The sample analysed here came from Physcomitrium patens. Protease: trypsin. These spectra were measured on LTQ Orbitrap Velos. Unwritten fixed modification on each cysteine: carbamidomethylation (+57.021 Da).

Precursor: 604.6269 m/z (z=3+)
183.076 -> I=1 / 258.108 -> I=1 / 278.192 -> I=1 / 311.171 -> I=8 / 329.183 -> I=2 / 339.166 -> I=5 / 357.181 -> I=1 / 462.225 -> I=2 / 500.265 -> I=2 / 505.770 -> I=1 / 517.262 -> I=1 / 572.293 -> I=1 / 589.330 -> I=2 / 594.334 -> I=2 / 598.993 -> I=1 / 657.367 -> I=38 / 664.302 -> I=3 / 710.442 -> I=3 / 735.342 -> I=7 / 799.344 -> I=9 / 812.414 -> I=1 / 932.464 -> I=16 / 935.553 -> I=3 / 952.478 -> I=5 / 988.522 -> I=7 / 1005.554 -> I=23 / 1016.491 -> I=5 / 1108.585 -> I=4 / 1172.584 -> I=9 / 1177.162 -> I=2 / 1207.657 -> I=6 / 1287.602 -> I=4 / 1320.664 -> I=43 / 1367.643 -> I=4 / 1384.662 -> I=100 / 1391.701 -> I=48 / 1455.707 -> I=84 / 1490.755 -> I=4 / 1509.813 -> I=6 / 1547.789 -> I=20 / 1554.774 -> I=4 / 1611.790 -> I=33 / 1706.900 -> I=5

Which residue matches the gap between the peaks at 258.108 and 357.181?
Observed 99.073, residue mass 99.068, matched to valine (V).

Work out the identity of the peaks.
y(6): 657.367
y(6)^2: 329.183
y(9) +PM(ox)D: 1016.491
y(10) +R: 1172.584
y(11) +D: 1287.602
y(12) +P: 1384.662
y(13) +A: 1455.707
y(14) +V: 1554.774
y(15) +G: 1611.790
b(3) +EAG: 258.108
b(4) +V: 357.181
y(10)-CH4SO: 1108.585
y(12)-CH4SO: 1320.664
y(12)-NH3: 1367.643
y(13)-CH4SO: 1391.701
y(15)-CH4SO: 1547.789
b(2)-H2O: 183.076
b(4)-H2O: 339.166

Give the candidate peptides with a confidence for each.
EAGVAPDRPM(ox)DPAVQSR - 99%

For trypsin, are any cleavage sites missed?
Zero missed sites.

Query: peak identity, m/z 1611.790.
Peak at m/z 1611.790, assigned y(15): the last 15 residues (GVAPDRPMDPAVQSR), charge 1+.

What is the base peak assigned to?
The peak at m/z 1384.662 is y(12): the last 12 residues (PDRPMDPAVQSR), charge 1+.